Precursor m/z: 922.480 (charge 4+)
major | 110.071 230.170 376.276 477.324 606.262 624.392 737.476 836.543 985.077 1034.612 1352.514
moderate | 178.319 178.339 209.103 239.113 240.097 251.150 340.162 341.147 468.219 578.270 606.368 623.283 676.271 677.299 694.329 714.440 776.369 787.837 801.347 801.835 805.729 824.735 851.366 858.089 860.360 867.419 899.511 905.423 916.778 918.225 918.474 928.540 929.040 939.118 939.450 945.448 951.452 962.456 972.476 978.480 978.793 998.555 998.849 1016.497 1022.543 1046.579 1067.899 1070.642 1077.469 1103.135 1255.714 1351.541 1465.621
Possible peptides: {"QQTQHAVEGDC[+57.0215]DIHVLK[+229.1629]QDGQFSVLFTK[+229.1629]": "firm"}
Molecular formula: C156[13C]8H258N42[15N]2O50S
Source protein: Alpha-2-HS-glycoprotein (AHSG, P12763)
Taxon: Bos taurus
Neutral mass: 3685.891 Da
Order taken from the database: Q1-Q4, V7-I13, K17-D19, G20-Q21, F22-S23
Fragment matches: 624.392 -> y3; 737.476 -> y4; 477.324 -> y2; 985.077 -> y13^2+; 110.071 -> immonium H; 1034.612 -> y14^2+; 376.276 -> y1; 230.170 -> cleaved tag; 836.543 -> y5; 1352.514 -> b12-17; 606.262 -> b5-17; 801.835 -> b14-17^2+; 1103.135 -> y15^2+; 929.040 -> y12^2+ iso1; 776.369 -> b7-17; 677.299 -> b6-17; 918.225 -> parent-17^4+; 676.271 -> b12-18^2+; 1255.714 -> y9; 918.474 -> parent-17^4+ iso1; 240.097 -> b2-17; 209.103 -> int. HA; 1070.642 -> y7; 928.540 -> y12^2+; 1351.541 -> b12-18; 851.366 -> b15-17^2+; 801.347 -> b14-18^2+; 694.329 -> b6; 340.162 -> b3-18; 1067.899 -> y24^3+; 1077.469 -> b10-17; 468.219 -> b4-18; 239.113 -> b2-18; 623.283 -> b5; 341.147 -> b3-17; 251.150 -> int. IH

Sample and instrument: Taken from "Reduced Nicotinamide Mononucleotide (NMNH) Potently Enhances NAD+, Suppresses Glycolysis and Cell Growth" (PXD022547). The analysed material came from Homo sapiens. The sample: material: cultured cells. Digest: trypsin. Fragment spectra were generated by HCD and measured on Orbitrap Fusion Lumos.